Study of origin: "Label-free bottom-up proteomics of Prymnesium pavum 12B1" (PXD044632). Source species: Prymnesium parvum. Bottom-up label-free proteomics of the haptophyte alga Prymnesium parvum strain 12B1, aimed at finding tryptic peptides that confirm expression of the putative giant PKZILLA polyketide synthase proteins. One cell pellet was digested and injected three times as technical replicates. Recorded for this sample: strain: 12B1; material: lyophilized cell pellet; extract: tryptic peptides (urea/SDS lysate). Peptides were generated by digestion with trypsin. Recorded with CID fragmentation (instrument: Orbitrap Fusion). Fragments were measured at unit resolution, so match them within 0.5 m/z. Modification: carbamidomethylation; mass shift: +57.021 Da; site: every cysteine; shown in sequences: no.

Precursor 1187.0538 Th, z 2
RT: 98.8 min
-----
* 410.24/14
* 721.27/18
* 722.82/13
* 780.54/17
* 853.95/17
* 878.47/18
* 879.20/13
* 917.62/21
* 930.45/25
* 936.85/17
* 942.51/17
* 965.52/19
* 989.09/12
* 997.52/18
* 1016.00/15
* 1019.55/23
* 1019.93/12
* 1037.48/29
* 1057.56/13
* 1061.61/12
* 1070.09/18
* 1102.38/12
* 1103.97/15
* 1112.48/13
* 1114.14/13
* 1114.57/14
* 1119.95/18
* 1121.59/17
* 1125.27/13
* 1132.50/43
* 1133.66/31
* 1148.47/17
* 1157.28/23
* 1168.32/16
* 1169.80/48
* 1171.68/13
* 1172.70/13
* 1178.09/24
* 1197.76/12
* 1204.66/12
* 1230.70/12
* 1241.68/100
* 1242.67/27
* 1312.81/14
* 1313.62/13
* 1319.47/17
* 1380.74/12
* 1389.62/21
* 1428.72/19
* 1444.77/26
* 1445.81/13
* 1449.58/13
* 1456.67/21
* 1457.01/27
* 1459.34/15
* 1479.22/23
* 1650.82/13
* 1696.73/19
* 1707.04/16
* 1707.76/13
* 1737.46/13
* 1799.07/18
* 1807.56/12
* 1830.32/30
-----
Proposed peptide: GQELSDHYMAPLNPVALACMR (90%)
PTMs: only the fixed ones
Calculated mass: 2372.1075 Da
Backbone bonds with an ion: 5 of 20
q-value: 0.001
Neutral mass: 2372.093 Da
Order not shown by the fragments: G1-Y8, P11-N13, P14-V15, A16-R21
Fragment matches: 1241.68 = y11, 1132.50 = b10, 1133.66 = b10 13C, 1242.67 = y11 13C, 930.45 = b8, 1178.09 = prec-H2O^2, 1456.67 = b13, 917.62 = y8, 1428.72 = a13, 721.27 = y6, 1114.57 = b10-H2O, 1312.81 = y12, 410.24 = b4-H2O, 1313.62 = y12 13C